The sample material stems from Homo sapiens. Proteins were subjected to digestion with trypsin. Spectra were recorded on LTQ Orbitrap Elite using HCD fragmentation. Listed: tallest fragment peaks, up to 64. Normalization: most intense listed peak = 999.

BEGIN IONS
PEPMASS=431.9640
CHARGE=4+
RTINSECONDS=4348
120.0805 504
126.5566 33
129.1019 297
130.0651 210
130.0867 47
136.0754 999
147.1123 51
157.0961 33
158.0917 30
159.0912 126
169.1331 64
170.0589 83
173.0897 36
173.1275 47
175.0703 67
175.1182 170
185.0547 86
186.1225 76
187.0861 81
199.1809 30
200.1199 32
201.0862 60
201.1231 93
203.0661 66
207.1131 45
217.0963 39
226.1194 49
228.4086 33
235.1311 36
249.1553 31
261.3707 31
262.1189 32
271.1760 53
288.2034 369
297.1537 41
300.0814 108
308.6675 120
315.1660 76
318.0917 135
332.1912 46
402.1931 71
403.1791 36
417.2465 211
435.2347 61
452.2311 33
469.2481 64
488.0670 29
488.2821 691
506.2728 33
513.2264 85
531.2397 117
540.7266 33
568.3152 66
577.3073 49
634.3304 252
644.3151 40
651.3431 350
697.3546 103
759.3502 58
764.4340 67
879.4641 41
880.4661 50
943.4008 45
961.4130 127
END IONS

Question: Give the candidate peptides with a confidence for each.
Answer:
  GKEESLDSDLYAELR (0.99)

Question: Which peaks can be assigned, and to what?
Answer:
Imm-Y: 136.08
y4: 488.28
y2: 288.20
y5: 651.34
y5-NH3: 634.33
y3: 417.25
y1: 175.12
internal DSD: 318.09
b9: 961.41
b5: 531.24
internal DSD-H2O: 300.08
internal SL: 201.12
internal DS-H2O: 185.05
b5-H2O: 513.23
b3: 315.17
b2: 186.12
y6: 764.43
internal DS-CO: 175.07
internal DS: 203.07
internal AE: 201.09
b7: 759.35
y2-NH3: 271.18
internal SL-CO: 173.13
b9-H2O: 943.40
b3-H2O: 297.15
y7: 879.46
b6: 644.32
internal SLDS: 403.18
y3-H2O^2+: 200.12
y1-NH3: 158.09

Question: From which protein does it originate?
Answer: Platelet basic protein (PPBP, P02775), residues 48 to 62.

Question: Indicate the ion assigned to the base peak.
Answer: m/z 136.0754 is assigned as Imm-Y, that is, the immonium ion of tyrosine.